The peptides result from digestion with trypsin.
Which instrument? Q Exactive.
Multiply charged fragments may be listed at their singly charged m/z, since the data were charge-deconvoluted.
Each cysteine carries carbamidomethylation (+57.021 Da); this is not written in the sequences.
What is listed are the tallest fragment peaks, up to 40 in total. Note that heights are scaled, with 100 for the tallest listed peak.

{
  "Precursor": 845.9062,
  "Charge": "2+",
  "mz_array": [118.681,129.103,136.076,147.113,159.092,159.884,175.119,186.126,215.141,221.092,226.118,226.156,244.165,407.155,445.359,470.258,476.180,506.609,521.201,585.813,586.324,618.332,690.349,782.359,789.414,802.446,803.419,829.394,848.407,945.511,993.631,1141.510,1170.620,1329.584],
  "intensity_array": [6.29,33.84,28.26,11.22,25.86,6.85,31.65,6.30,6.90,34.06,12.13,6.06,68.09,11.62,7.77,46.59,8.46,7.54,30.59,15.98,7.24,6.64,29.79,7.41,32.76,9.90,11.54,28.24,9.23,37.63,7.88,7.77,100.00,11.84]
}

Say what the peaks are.
1170.620 y11 | 244.165 y2 | 470.258 y4 | 945.511 y9 | 221.092 b2 | 129.103 y1-H2O | 789.414 y7 | 521.201 b5 | 690.349 y6 | 136.076 imm Y | 585.813 y11++ | 226.118 PQ internal | 407.155 b4 | 147.113 y1 | 226.156 y2-H2O

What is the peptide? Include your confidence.
YGADNPQGVVGYPEPK (secure, 99%)

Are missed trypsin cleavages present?
None.

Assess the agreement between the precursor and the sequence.
Since the calculated m/z is 845.9072, the error works out to -1.2 ppm.